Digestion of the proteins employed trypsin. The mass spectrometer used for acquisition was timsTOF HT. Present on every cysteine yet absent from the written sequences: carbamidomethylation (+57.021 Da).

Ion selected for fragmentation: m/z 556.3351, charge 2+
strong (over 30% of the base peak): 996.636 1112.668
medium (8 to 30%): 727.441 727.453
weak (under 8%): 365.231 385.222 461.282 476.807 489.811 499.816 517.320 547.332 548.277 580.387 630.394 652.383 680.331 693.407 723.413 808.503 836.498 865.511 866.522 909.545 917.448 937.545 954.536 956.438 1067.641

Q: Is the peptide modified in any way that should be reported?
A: No, nothing to report.

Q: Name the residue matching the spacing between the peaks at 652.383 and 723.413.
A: The residue matching the gap of 71.030 is alanine (A), residue mass 71.037.

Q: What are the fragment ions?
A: y6 (630.394); y7 +P (727.441); y9 +IR (996.636); b3 +DIR (385.222); b6 +PLG (652.383); b7 +A (723.413); b8 +I (836.498); b9 +T (937.545); y8-NH3 (866.522); y9-H2O^2 (489.811); a8 (808.503); prec-H2O^2 (547.332)

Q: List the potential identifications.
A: DIRPLGAITR
Confidence in the match: firm, 99%